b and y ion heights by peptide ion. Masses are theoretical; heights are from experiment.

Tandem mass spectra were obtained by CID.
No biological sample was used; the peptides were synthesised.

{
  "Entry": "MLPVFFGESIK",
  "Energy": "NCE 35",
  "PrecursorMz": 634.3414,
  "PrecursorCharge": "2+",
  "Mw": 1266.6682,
  "peaks": [[245.132, 5, "b(2)"], [260.197, 1, "y(2)"], [267.150, 1, "y(5)(2+)"], [342.185, 1, "b(3)"], [347.229, 1, "y(3)"], [414.219, 1, "y(7)(2+)"], [441.253, 1, "b(4)"], [463.753, 1, "y(8)(2+)"], [476.271, 1, "y(4)"], [512.279, 100, "y(9)(2+)"], [533.293, 3, "y(5)"], [568.821, 1, "y(10)(2+)"], [588.321, 2, "b(5)"], [680.361, 3, "y(6)"], [735.390, 2, "b(6)"], [792.411, 1, "b(7)"], [827.430, 5, "y(7)"], [921.454, 1, "b(8)"], [926.498, 1, "y(8)"], [1008.486, 1, "b(9)"], [1023.551, 23, "y(9)"], [1121.570, 1, "b(10)"], [1136.635, 1, "y(10)"]]
}

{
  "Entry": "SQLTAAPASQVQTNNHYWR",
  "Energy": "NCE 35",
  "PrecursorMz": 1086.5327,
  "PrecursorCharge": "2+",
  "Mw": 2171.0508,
  "peaks": [[329.182, 1, "b(3)"], [361.198, 4, "y(2)"], [430.230, 2, "b(4)"], [501.267, 3, "b(5)"], [524.262, 11, "y(3)"], [572.304, 8, "b(6)"], [609.294, 1, "y(9)(2+)"], [661.320, 10, "y(4)"], [673.323, 2, "y(10)(2+)"], [716.839, 2, "y(11)(2+)"], [740.394, 1, "b(8)"], [775.363, 9, "y(5)"], [800.884, 36, "y(13)(2+)"], [824.906, 1, "b(16)(2+)"], [827.426, 6, "b(9)"], [836.403, 14, "y(14)(2+)"], [871.922, 10, "y(15)(2+)"], [889.406, 11, "y(6)"], [906.437, 1, "b(17)(2+)"], [922.445, 14, "y(16)(2+)"], [955.484, 4, "b(10)"], [978.987, 8, "y(17)(2+)"], [990.454, 15, "y(7)"], [1043.017, 4, "y(18)(2+)"], [1054.553, 6, "b(11)"], [1118.513, 28, "y(8)"], [1182.611, 4, "b(12)"], [1217.581, 15, "y(9)"], [1283.659, 1, "b(13)"], [1345.640, 9, "y(10)"], [1397.702, 2, "b(14)"], [1432.672, 15, "y(11)"], [1503.709, 4, "y(12)"], [1511.745, 2, "b(15)"], [1600.761, 100, "y(13)"], [1648.804, 7, "b(16)"], [1671.799, 15, "y(14)"], [1742.836, 6, "y(15)"], [1811.867, 6, "b(17)"], [1843.883, 2, "y(16)"], [1956.968, 1, "y(17)"], [1997.946, 4, "b(18)"]]
}

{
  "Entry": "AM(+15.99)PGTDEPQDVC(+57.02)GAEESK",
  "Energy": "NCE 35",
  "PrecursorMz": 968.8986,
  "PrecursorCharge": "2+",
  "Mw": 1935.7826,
  "peaks": [[316.133, 1, "b(3)"], [363.187, 1, "y(3)"], [373.154, 1, "b(4)"], [474.202, 1, "b(5)"], [492.230, 1, "y(4)"], [563.267, 1, "y(5)"], [589.229, 1, "b(6)"], [610.267, 1, "y(11)(2+)"], [620.289, 2, "y(6)"], [674.788, 1, "y(12)(2+)"], [718.271, 3, "b(7)"], [780.319, 5, "y(7)"], [782.825, 1, "y(14)(2+)"], [811.336, 1, "y(15)(2+)"], [815.324, 1, "b(8)"], [859.862, 100, "y(16)(2+)"], [879.388, 3, "y(8)"], [933.380, 1, "y(17)(2+)"], [943.383, 1, "b(9)"], [994.415, 1, "y(9)"], [1058.410, 1, "b(10)"], [1122.473, 1, "y(10)"], [1157.478, 3, "b(11)"], [1219.526, 10, "y(11)"], [1317.509, 1, "b(12)"], [1348.568, 4, "y(12)"], [1374.530, 1, "b(13)"], [1445.567, 1, "b(14)"], [1463.595, 1, "y(13)"], [1564.643, 1, "y(14)"], [1574.610, 1, "b(15)"], [1621.665, 1, "y(15)"], [1703.652, 1, "b(16)"], [1718.717, 2, "y(16)"], [1790.684, 1, "b(17)"]]
}

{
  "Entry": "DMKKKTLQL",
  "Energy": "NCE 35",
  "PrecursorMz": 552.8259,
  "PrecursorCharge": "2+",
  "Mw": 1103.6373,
  "peaks": [[247.075, 1, "b(2)"], [252.136, 1, "b(4)(2+)"], [260.160, 7, "y(2)"], [316.183, 1, "b(5)(2+)"], [365.745, 1, "y(6)(2+)"], [366.707, 1, "b(6)(2+)"], [373.245, 3, "y(3)"], [375.170, 2, "b(3)"], [423.249, 2, "b(7)(2+)"], [429.792, 40, "y(7)(2+)"], [474.292, 2, "y(4)"], [487.279, 43, "b(8)(2+)"], [495.312, 100, "y(8)(2+)"], [503.265, 4, "b(4)"], [602.387, 14, "y(5)"], [631.360, 3, "b(5)"], [730.482, 28, "y(6)"], [732.407, 2, "b(6)"], [845.491, 7, "b(7)"], [858.577, 8, "y(7)"], [973.550, 1, "b(8)"], [989.618, 1, "y(8)"]]
}

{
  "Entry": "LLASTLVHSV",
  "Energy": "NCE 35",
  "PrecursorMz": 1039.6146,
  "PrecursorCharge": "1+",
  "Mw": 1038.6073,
  "peaks": [[298.213, 1, "b(3)"], [342.177, 17, "y(3)"], [385.245, 1, "b(4)"], [441.246, 12, "y(4)"], [486.292, 4, "b(5)"], [554.330, 6, "y(5)"], [599.376, 9, "b(6)"], [655.377, 5, "y(6)"], [698.445, 15, "b(7)"], [742.409, 8, "y(7)"], [813.446, 11, "y(8)"], [835.504, 100, "b(8)"], [922.536, 82, "b(9)"], [926.531, 4, "y(9)"]]
}

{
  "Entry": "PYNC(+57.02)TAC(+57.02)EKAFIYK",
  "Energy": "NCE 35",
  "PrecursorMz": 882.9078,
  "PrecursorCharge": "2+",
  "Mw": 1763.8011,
  "peaks": [[261.123, 5, "b(2)"], [310.176, 46, "y(2)"], [375.166, 27, "b(3)"], [423.260, 26, "y(3)"], [535.197, 10, "b(4)"], [562.729, 1, "b(9)(2+)"], [565.289, 1, "y(9)(2+)"], [570.329, 29, "y(4)"], [598.247, 11, "b(10)(2+)"], [615.813, 4, "y(10)(2+)"], [636.245, 8, "b(5)"], [641.366, 32, "y(5)"], [695.828, 6, "y(11)(2+)"], [707.282, 15, "b(6)"], [728.323, 2, "b(12)(2+)"], [752.850, 100, "y(12)(2+)"], [769.461, 30, "y(6)"], [809.855, 12, "b(13)(2+)"], [834.381, 39, "y(13)(2+)"], [867.312, 17, "b(7)"], [898.503, 10, "y(7)"], [996.355, 21, "b(8)"], [1058.534, 45, "y(8)"], [1124.450, 19, "b(9)"], [1129.571, 44, "y(9)"], [1195.487, 36, "b(10)"], [1230.619, 37, "y(10)"], [1342.555, 38, "b(11)"], [1390.649, 24, "y(11)"], [1455.640, 75, "b(12)"], [1504.692, 16, "y(12)"], [1618.703, 11, "b(13)"]]
}

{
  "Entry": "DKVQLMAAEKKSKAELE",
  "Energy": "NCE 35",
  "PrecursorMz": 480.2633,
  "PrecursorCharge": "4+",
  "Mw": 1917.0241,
  "peaks": [[148.060, 6, "y(1)"], [172.102, 1, "b(3)(2+)"], [236.132, 1, "b(4)(2+)"], [244.129, 2, "b(2)"], [261.145, 2, "y(2)"], [292.674, 4, "b(5)(2+)"], [295.163, 1, "y(5)(2+)"], [343.198, 1, "b(3)"], [358.194, 4, "b(6)(2+)"], [372.202, 1, "b(10)(3+)"], [378.212, 2, "y(10)(3+)"], [390.187, 1, "y(3)"], [393.713, 3, "b(7)(2+)"], [401.891, 7, "y(11)(3+)"], [414.901, 2, "b(11)(3+)"], [429.231, 2, "b(8)(2+)"], [443.911, 14, "b(12)(3+)"], [445.571, 15, "y(12)(3+)"], [461.224, 7, "y(4)"], [466.774, 18, "y(8)(2+)"], [471.256, 59, "b(4)"], [483.266, 1, "y(13)(3+)"], [486.610, 1, "b(13)(3+)"], [493.752, 2, "b(9)(2+)"], [510.289, 1, "b(14)(3+)"], [525.952, 2, "y(14)(3+)"], [531.295, 3, "y(9)(2+)"], [553.303, 11, "b(15)(3+)"], [557.800, 3, "b(10)(2+)"], [558.975, 11, "y(15)(3+)"], [566.814, 15, "y(10)(2+)"], [584.340, 31, "b(5)"], [589.319, 2, "y(5)"], [590.998, 100, "b(16)(3+)"], [601.673, 2, "y(16)(3+)"], [602.333, 76, "y(11)(2+)"], [621.847, 2, "b(11)(2+)"], [665.363, 1, "b(12)(2+)"], [667.853, 32, "y(12)(2+)"], [676.351, 2, "y(6)"], [715.381, 6, "b(6)"], [724.395, 10, "y(13)(2+)"], [729.411, 1, "b(13)(2+)"], [764.929, 4, "b(14)(2+)"], [786.418, 1, "b(7)"], [788.424, 1, "y(14)(2+)"], [804.446, 1, "y(7)"], [829.451, 1, "b(15)(2+)"], [857.455, 1, "b(8)"], [885.993, 1, "b(16)(2+)"], [932.541, 1, "y(8)"], [986.498, 1, "b(9)"], [1114.593, 1, "b(10)"], [1203.658, 1, "y(11)"]]
}